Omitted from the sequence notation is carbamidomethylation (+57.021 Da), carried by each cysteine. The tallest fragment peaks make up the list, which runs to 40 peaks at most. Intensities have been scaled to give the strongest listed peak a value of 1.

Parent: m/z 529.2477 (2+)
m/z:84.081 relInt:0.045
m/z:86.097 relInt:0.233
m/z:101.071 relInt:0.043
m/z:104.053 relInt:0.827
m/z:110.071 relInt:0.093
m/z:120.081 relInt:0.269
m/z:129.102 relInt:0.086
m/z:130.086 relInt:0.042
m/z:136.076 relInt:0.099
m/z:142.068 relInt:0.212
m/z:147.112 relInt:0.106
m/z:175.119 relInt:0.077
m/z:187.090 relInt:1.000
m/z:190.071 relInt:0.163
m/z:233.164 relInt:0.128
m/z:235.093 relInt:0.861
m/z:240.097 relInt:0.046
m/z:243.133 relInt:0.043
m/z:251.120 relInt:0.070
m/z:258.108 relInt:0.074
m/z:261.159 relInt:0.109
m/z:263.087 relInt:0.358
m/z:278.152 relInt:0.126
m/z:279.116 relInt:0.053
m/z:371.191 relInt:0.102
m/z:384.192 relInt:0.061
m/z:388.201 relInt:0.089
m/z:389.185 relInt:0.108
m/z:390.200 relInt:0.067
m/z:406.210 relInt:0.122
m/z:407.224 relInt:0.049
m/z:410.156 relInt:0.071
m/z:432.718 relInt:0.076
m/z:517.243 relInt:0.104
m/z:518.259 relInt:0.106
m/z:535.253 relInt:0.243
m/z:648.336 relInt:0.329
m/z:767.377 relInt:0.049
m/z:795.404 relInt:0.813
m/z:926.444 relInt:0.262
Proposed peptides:
- MMFLEQMK (prob. 0.99)
Elemental formula: C46H76N10O12S3; Precursor error: +0.2 ppm; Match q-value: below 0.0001; Protein: W2 domain-containing protein (NEZAVI_LOCUS350, A0A9P0GZ46); Protein positions: 393-400; Residues whose order the peaks leave open: none
Interpreted peaks: 84.081 -> immonium K-NH3; 86.097 -> immonium L/I; 101.071 -> immonium Q; 104.053 -> immonium M; 120.081 -> immonium F; 129.102 -> y1-H2O; 130.086 -> y1-NH3; 147.112 -> y1; 233.164 -> internal FL-CO; 235.093 -> a2; 240.097 -> internal EQ-H2O; 243.133 -> internal LE; 251.120 -> internal MF-CO; 258.108 -> internal EQ; 261.159 -> internal FL; 263.087 -> b2; 278.152 -> y2; 279.116 -> internal MF; 371.191 -> internal LEQ; 388.201 -> y3-H2O; 389.185 -> y3-NH3; 390.200 -> internal FLE; 406.210 -> y3; 410.156 -> b3; 517.243 -> y4-H2O; 518.259 -> internal FLEQ; 535.253 -> y4; 648.336 -> y5; 795.404 -> y6; 926.444 -> y7

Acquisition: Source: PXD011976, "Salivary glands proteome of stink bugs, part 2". The specimen is from Nezara viridula. Salivary glands from four mature females dissected, crushed and sonicated in extraction buffer; reduced, alkylated, cleaned up with a 2D Clean-Up Kit, digested in solution with trypsin; LC-MS/MS on Q Exactive Plus, positive ion mode. Sample details: material: salivary glands; sex and stage: mature female; extract: soluble protein extract, trypsin digest. Proteins were cut into peptides with trypsin. Acquired on Q Exactive Plus.